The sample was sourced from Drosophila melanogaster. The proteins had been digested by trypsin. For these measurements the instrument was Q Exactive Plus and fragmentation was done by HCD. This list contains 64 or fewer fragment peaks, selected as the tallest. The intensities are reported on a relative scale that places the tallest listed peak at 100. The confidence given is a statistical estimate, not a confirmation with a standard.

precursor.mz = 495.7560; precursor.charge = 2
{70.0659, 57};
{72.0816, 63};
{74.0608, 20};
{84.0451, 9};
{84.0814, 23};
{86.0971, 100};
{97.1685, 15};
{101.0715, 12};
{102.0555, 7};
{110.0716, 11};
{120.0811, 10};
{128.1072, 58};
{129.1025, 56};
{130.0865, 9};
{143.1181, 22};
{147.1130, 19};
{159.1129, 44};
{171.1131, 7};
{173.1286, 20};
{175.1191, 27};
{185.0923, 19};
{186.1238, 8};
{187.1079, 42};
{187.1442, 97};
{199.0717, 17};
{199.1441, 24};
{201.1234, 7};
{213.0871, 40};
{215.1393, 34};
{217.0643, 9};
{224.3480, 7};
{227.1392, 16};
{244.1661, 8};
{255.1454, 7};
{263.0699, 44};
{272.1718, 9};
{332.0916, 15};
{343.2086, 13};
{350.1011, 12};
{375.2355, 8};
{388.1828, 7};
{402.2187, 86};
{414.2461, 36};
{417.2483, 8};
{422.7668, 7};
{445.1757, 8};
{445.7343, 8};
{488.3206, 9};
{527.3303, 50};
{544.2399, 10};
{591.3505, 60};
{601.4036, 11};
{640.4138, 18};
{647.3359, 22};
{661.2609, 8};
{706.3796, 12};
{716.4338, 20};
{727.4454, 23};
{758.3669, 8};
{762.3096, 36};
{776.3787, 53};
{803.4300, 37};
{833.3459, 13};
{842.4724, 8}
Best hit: M[Oxidation]DSILAAPR at M+1 0.90; alternatively TLETELER 0.05
Molecular formula: C41H72N12O14S; Monoisotopic mass: 988.5012 Da; Share of listed intensity explained: 28%; Bonds covered: 8 of 8; Neutral mass: 989.497 Da (M+1 peak)
Annotation under the best match: imm(P) 70.0659; imm(L/I) 86.0971; y1 175.1191; b2-CH4SO 199.0717; y2-NH3 255.1454; b2 263.0699; y2 272.1718; b3-H2O 332.0916; y3 343.2086; b3 350.1011; y4 414.2461; b4-H2O 445.1757; y5 527.3303; y6 640.4138; y7 727.4454; y8 842.4724
Another precursor seems to contribute: SGKDLISLR [z=2] - y3 375.2355; b4 388.1828; y4 488.3206; y5 601.4036; y6 716.4338